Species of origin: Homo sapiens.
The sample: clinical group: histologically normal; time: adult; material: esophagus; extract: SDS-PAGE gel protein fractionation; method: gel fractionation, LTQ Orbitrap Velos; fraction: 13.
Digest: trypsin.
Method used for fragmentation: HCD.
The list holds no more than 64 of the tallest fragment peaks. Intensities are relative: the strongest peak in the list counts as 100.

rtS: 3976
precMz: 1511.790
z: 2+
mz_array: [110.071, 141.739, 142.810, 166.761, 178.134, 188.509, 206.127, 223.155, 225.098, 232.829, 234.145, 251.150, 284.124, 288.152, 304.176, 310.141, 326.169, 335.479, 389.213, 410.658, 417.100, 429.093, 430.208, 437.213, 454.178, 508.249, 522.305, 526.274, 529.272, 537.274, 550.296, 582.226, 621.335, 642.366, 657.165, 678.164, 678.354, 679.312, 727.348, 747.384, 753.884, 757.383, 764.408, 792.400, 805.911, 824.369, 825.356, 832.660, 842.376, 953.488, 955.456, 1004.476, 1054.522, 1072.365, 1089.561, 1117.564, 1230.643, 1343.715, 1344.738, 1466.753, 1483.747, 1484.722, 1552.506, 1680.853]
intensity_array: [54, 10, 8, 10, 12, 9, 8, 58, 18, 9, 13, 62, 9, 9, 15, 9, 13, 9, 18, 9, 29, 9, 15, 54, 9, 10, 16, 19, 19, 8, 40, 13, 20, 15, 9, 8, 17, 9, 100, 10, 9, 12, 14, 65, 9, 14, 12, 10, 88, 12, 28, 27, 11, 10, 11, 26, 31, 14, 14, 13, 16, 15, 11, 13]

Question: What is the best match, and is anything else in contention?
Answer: HIADLAGNPDLILPVPAFNVIN[Deamidated]GGSHAGNK [99%]

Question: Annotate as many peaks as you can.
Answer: 110.071 is imm. H, 223.155 is a2, 225.098 is internal SH, 251.150 is b2, 304.176 is b3-H2O, 326.169 is internal PDL, 389.213 is y4, 430.208 is internal PAFN, 437.213 is b4, 522.305 is a5, 526.274 is y5, 529.272 is internal PAFNV, 550.296 is b5, 621.335 is b6, 678.354 is b7, 727.348 is y8, 764.408 is a8, 792.400 is b8, 824.369 is y9-H2O, 825.356 is y9-NH3, 842.376 is y9, 955.456 is y10, 1004.476 is b10, 1054.522 is y11, 1089.561 is a11, 1117.564 is b11, 1230.643 is b12, 1343.715 is b13, 1483.747 is y15

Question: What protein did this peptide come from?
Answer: Beta-enolase (ENO3, P13929), residues 133 to 162.

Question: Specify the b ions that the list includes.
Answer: b2, b4, b5, b6, b7, b8, b10, b11, b12 and b13.

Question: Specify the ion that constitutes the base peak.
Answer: What appears at m/z 727.348 is y8, namely the last 8 residues (GGSHAGNK), charge 1+.